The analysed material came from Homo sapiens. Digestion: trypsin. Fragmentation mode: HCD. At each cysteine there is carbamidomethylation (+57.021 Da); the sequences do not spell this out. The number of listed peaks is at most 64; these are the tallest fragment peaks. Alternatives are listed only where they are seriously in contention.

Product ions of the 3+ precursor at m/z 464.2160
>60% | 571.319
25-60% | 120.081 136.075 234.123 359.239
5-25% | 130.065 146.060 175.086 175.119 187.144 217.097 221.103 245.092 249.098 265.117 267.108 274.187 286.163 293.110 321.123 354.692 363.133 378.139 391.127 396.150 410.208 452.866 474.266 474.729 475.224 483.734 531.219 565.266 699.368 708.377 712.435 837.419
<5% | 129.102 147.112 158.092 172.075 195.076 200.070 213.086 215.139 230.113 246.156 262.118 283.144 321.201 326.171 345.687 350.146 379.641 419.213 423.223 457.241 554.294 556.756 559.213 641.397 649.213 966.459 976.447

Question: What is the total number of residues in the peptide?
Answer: Residue count: 11.

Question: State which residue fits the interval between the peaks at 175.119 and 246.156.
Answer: gap=71.037; residue=alanine (A); residue mass=71.037

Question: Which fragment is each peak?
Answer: y1 175.119, y2 246.156, y3 359.239, y4 474.266, y5 571.319, y5²⁺ 286.163, y6 708.377, y6²⁺ 354.692, y7 837.419, y7²⁺ 419.213, y8 966.459, y8²⁺ 483.734, y9²⁺ 565.266, b2 262.118, y1-NH3 158.092, y4-NH3 457.241, y5-NH3 554.294, y6-H2O²⁺ 345.687, y7-H2O²⁺ 410.208, y8-H2O²⁺ 474.729, y8-NH3²⁺ 475.224, y9-NH3²⁺ 556.756, b2-NH3 245.092, a2 234.123, internal PD 213.086, internal EH-H2O 249.098, internal YQ(deam)-CO 265.117, internal EH 267.108, internal YQ(deam) 293.110, internal PDL 326.171, internal HPD 350.146, internal Q(deam)EH-H2O 378.139, internal Q(deam)EH 396.150, internal YQ(deam)EH 559.213, Imm-F 120.081, Imm-Y 136.075

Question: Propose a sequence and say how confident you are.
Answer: NFYQ(deam)EHPDLAR [very high]

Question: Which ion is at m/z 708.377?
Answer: The identity of the m/z 708.377 peak is y6: the last 6 residues (HPDLAR), charge 1+.

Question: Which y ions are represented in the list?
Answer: y1, y2, y3, y4, y5, y6, y7, y8 and y9.

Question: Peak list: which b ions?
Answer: b2.